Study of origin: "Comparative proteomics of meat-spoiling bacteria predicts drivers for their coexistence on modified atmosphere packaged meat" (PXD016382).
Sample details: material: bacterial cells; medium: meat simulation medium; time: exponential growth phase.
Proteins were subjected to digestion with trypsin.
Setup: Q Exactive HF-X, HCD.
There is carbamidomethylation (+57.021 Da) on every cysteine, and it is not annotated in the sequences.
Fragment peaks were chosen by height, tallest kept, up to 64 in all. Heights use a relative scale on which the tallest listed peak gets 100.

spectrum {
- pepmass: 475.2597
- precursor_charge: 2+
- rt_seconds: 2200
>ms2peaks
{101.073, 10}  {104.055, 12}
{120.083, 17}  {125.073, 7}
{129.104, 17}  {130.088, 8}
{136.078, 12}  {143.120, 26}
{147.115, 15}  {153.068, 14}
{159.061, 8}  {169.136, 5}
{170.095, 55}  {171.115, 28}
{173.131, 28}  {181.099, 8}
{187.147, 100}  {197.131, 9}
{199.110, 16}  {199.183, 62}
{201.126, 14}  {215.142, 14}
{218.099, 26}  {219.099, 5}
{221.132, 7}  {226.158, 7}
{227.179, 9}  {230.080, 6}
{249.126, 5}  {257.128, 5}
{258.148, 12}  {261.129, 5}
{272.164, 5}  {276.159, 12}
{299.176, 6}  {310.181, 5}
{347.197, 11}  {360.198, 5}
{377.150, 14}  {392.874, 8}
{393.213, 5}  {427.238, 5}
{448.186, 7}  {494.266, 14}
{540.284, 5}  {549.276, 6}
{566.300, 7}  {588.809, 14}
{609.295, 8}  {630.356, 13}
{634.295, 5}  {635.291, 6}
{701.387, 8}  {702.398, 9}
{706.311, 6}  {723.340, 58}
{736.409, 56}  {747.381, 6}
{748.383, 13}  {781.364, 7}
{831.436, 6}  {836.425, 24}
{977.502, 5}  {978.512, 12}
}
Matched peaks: 120.083 [immonium F], 129.104 [y1-H2O], 130.088 [y1-NH3], 147.115 [y1], 199.183 [a2], 227.179 [b2], 258.148 [y2-H2O], 276.159 [y2], 347.197 [y3], 377.150 [internal NDF], 448.186 [internal NDFA], 494.266 [y4], 609.295 [y5], 706.311 [y6-NH3], 723.340 [y6], 836.425 [y7]
Assignment: IINDFAEK 0.99
Formula: C43H68N10O14 | Calculated mass: 948.4916 Da | Error: +13.9 ppm | From protein: Large ribosomal subunit protein uL10 (rplJ, A0AAW9JVB0) | Position in protein: 96-103 | Neutral mass: 948.505 Da